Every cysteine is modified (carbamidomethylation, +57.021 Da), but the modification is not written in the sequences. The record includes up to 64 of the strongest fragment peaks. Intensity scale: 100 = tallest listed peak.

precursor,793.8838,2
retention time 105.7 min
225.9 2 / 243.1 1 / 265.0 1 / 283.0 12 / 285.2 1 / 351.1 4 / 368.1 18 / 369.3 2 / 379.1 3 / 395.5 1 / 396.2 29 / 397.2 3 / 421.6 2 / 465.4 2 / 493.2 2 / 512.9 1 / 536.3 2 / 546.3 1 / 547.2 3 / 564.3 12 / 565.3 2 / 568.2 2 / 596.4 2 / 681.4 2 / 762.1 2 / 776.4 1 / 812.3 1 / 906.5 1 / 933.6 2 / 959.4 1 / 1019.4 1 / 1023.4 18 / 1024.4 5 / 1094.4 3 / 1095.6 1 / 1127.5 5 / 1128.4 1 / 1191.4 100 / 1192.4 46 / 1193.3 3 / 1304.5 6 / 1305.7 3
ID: GPQLPAPNMLM[Oxidation]MDR, 0.70; GPQLPAPNMLMM[Oxidation]DR, 0.25
The peaks do not settle the modification site.
Protein match: 3-hydroxydecanoyl-[acyl-carrier-protein] dehydratase (fabA, P0A6Q4) | Location: 26-39 | Precursor neutral mass: 1585.753 Da
Ions assigned (top candidate):
  568.2 y4
  681.4 y5 +L
  812.3 y6 +M
  1023.4 y8 +PN
  1094.4 y9 +A
  1191.4 y10 +P
  1304.5 y11 +L
  283.0 b3 +GPQ
  396.2 b4 +L
  493.2 b5 +P
  564.3 b6 +A
  265.0 b3-H2O
  379.1 b4-NH3
  546.3 b6-H2O
  547.2 b6-NH3
  368.1 a4
  397.2 b4 13C
  565.3 b6 13C
  1024.4 y8 13C
  1192.4 y10 13C
  1305.7 y11 13C

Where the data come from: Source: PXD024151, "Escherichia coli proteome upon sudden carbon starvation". Sample organism: Escherichia coli. Experimental condition: material: cells. The protease used was trypsin. Mass spectrometer: LTQ Orbitrap Elite. Fragmentation method: CID. Low-resolution MS/MS; allow 0.5 m/z on fragment masses.